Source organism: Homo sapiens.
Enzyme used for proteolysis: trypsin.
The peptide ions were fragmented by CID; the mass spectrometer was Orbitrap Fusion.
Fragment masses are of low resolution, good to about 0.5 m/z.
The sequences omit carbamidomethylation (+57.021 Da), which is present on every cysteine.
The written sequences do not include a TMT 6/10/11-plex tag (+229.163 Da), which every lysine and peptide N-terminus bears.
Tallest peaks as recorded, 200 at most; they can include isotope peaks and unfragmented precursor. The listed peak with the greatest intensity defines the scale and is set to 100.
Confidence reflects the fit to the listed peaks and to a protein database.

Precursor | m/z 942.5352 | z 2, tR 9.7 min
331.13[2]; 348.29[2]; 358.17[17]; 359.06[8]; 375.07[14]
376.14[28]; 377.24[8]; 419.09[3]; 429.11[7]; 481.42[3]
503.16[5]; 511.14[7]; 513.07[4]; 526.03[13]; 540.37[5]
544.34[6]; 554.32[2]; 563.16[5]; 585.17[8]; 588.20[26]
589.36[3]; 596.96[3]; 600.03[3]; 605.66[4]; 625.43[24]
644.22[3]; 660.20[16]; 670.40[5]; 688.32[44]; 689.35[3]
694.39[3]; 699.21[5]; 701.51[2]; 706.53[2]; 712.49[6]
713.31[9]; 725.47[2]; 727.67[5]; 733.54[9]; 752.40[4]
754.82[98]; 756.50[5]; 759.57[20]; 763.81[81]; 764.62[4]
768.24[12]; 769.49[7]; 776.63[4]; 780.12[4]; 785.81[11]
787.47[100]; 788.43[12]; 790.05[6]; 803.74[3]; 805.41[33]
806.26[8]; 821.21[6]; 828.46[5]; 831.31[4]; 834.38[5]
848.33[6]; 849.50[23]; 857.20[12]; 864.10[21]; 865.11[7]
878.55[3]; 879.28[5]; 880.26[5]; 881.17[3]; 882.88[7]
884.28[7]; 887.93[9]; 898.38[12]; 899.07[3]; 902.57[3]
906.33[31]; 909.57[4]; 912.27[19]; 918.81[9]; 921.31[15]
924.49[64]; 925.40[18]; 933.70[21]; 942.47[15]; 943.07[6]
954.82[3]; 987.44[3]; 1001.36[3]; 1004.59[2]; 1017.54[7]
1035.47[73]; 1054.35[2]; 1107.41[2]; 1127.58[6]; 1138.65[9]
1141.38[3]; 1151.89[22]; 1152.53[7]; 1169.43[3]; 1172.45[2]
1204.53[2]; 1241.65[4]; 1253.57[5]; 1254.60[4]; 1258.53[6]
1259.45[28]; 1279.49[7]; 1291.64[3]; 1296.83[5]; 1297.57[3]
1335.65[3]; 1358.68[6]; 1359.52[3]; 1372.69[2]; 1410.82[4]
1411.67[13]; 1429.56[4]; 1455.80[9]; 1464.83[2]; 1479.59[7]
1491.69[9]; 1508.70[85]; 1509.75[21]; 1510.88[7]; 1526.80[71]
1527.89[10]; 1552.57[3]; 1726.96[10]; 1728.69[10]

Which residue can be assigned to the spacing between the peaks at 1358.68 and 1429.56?
Taking the difference yields 70.88, in agreement with alanine (A), residue mass 71.04.

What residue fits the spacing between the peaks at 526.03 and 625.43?
Delta = 99.40; match: valine (V) (residue mass 99.07).

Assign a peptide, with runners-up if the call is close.
QPAVSHPGHRPDK (99%)

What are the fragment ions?
m/z 376.14: y1
m/z 588.20: y3
m/z 1035.47: y7
m/z 1172.45: y8
m/z 1259.45: y9
m/z 1358.68: y10
m/z 1429.56: y11
m/z 1526.80: y12
m/z 763.81: y12++
m/z 358.17: b1
m/z 526.03: b3
m/z 625.43: b4
m/z 712.49: b5
m/z 849.50: b6
m/z 1508.70: b12
m/z 1017.54: y7-H2O
m/z 1241.65: y9-H2O
m/z 1411.67: y11-H2O
m/z 694.39: b5-H2O
m/z 831.31: b6-H2O
m/z 1491.69: b12-NH3
m/z 754.82: b12++ or y12-H2O++
m/z 933.70: precursor-H2O++
m/z 377.24: y1 isotope
m/z 589.36: y3 isotope
m/z 1359.52: y10 isotope
m/z 1509.75: b12 isotope
m/z 1527.89: y12 isotope

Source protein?
Tight junction protein 1 (TJP1, Q07157), residues 1021 to 1033.

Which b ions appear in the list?
b1, b3, b4, b5, b6 and b12.